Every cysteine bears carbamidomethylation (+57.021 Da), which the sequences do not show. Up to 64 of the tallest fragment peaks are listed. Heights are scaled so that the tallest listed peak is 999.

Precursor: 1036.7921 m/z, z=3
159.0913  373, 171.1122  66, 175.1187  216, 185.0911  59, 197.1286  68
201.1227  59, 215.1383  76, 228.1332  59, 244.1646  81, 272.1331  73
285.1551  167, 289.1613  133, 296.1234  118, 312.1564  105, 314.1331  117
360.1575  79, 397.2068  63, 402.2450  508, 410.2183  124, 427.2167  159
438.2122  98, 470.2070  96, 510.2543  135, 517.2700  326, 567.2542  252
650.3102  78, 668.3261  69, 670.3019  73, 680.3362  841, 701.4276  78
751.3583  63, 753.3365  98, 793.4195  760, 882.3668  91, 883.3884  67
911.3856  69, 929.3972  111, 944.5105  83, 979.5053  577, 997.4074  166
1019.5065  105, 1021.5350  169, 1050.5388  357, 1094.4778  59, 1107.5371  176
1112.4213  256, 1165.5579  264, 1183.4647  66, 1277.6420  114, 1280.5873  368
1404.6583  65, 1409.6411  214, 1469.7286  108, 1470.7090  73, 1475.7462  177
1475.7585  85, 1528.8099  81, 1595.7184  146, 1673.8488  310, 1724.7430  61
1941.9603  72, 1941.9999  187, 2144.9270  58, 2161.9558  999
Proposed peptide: TASPSELTCPPGWEWEDDAWIYDINR
Posterior probability: 99%
Modified residues: only the fixed ones
Elemental formula: C139H194N34O46S
Calculated mass: 3107.3607 Da
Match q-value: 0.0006
Fragment ions: 159.0913 [imm(W)] | 175.1187 [y1+] | 185.0911 [internal SP] | 197.1286 [internal LT-H2O] | 215.1383 [internal LT] | 228.1332 [internal IN] | 272.1331 [y2-NH3+] | 289.1613 [y2+] | 296.1234 [internal PSE-H2O] | 314.1331 [internal PSE] | 397.2068 [y6++] | 402.2450 [y3+] | 427.2167 [internal PSEL] | 438.2122 [internal PPGW] | 517.2700 [y4+] | 567.2542 [internal PPGWE] | 668.3261 [b7-H2O+] | 680.3362 [y5+] | 753.3365 [internal PPGWEW] | 793.4195 [y6+] | 929.3972 [b9-H2O+] | 979.5053 [y7+] | 1050.5388 [y8+] | 1165.5579 [y9+] | 1280.5873 [y10+] | 1409.6411 [y11+] | 1595.7184 [y12+] | 1724.7430 [y13+] | 2144.9270 [y17-NH3+] | 2161.9558 [y17+]

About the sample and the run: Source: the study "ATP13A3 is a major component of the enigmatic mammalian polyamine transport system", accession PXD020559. Species: Cricetulus griseus. The sample: strain: CHO cells; material: cells; extract: membrane fraction. Protease for the digest: trypsin. Source instrument: Q Exactive HF. These are deconvoluted peaks, so an ion of higher charge, the precursor included, can appear at its 1+ m/z.